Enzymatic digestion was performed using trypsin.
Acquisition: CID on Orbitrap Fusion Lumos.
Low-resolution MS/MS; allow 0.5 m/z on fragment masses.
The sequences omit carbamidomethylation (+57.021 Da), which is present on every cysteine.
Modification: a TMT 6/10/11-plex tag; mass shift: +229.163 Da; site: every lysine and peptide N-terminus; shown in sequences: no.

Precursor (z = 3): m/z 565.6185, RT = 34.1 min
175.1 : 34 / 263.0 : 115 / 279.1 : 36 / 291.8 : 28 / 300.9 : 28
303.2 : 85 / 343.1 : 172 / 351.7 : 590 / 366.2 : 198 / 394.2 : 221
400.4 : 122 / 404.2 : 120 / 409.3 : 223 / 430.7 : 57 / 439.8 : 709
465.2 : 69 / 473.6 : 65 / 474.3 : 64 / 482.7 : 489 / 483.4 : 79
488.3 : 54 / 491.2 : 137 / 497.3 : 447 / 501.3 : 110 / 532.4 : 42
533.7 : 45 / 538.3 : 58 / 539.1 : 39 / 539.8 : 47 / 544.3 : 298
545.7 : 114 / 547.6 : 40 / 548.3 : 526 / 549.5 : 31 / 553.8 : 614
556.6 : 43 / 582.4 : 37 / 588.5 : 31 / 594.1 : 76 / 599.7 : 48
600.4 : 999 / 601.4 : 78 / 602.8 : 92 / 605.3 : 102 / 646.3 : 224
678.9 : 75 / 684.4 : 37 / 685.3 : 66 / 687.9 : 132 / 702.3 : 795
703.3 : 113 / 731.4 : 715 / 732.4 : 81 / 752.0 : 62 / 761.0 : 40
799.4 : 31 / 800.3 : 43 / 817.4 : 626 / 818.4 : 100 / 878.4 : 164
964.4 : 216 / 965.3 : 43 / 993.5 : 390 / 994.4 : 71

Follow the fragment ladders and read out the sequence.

Given a precursor m/z of 565.6185 and a charge of 3+, the neutral mass equals 1693.834 Da.

From a start of water plus a proton (19.018), the y ions read from the C-terminal end:
y1 175.1: +156.1 = R
y2 303.2: +128.1 = Q
y3 404.2: +101.0 = T
y4 491.2: +87.0 = S
y5 605.3: +114.1 = N
y6 702.3: +97.0 = P
y7 817.4: +115.1 = D
y8 964.4: +147.0 = a gap consistent with F, or M(+15.99)
Gap from the last y ion to MH+: 730.4 = an open gap

Series: b; read from: N-terminus; start: a proton (1.007):
b ion 501.3: +500.3 = maybe D + R, after taking off the terminal +229.16; order not shown
b ion 600.4: +99.1 = V
b ion 731.4: +131.0 = M
b ion 878.4: +147.0 = a gap consistent with F, or M(+15.99)
b ion 993.5: +115.1 = D

These steps get as far as [500.3]VM[147.0]DPNSTQR, leaving the gaps open.

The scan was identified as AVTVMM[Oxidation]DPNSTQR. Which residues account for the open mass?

[TMT6plex]-AVT weighs 500.316, for the gap of 500.3.
M[Oxidation] weighs 147.035, for the gap of 147.0.
Peptide mass: 1693.833 Da (calculated).

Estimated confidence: 99%
Labelled peaks: 175.1 [y1]; 303.2 [y2]; 351.7 [y6^2+]; 366.2 [b5^2+]; 400.4 [b2 or y7-H2O^2+]; 404.2 [y3]; 409.3 [y7^2+]; 439.8 [b6^2+]; 482.7 [y8^2+]; 488.3 [b7-H2O^2+]; 491.2 [y4]; 497.3 [b7^2+]; 501.3 [b3]; 545.7 [b8^2+]; 548.3 [y9^2+]; 582.4 [b4-H2O]; 600.4 [b4]; 601.4 [b4 iso1]; 602.8 [b9^2+]; 605.3 [y5]; 646.3 [b10^2+]; 685.3 [y6-NH3]; 687.9 [b11-H2O^2+]; 702.3 [y6]; 703.3 [y6 iso1]; 731.4 [b5]; 732.4 [b5 iso1]; 752.0 [b12-H2O^2+]; 761.0 [b12^2+]; 800.3 [y7-NH3]; 817.4 [y7]; 818.4 [y7 iso1]; 878.4 [b6]; 964.4 [y8]; 965.3 [y8 iso1]; 993.5 [b7]; 994.4 [b7 iso1]